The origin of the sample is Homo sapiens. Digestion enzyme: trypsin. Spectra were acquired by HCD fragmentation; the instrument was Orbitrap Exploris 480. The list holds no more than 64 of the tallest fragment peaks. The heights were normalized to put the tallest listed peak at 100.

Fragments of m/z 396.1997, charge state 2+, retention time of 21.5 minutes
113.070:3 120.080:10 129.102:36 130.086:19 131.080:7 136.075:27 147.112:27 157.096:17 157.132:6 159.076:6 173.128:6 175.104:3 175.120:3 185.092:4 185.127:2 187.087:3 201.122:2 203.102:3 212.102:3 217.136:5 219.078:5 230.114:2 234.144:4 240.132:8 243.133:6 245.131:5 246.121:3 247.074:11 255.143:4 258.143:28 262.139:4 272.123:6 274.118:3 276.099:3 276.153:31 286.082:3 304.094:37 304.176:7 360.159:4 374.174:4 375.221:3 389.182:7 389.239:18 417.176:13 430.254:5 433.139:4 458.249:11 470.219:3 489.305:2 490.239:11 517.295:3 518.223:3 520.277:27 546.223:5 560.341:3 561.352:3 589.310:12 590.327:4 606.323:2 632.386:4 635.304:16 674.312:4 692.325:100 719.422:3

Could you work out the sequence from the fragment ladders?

The precursor sits at m/z 396.1997 with charge 2+, so the neutral mass is 790.385 Da.

y fragments, read from the C-terminus, starting with one water and one proton (19.018):
y1 147.112: +128.094 = K
y2 276.153: +129.041 = E
y3 389.239: +113.086 = L/I
y4 520.277: +131.038 = M
y5 635.304: +115.027 = D
y6 692.325: +57.021 = G
Taking the last y ion from MH+ leaves 99.07 = V

From a start of one proton (1.007), the b ions read from the N-terminal end:
b? 157.096: +156.089 = a gap (could be R, or G + V, in either order)
b? 272.123: +115.027 = D

The peptide VGDMLEK is the match, with a theoretical mass of 790.389 Da. The ladders do not distinguish L from I.

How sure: confident
Assignments: {"147.11": "y1 +K", "276.15": "y2 +E", "389.24": "y3 +L", "520.28": "y4 +M", "635.30": "y5 +D", "692.33": "y6 +G", "157.10": "b2 +VG", "272.12": "b3 +D", "130.09": "y1-17", "258.14": "y2-18", "674.31": "y6-18", "129.10": "a2", "217.14": "internal-ML-28", "219.08": "internal-DM-28", "243.13": "internal-LE", "245.13": "internal-ML", "247.07": "internal-DM", "304.09": "internal-GDM", "360.16": "internal-DML", "374.17": "internal-MLE", "417.18": "internal-GDML"}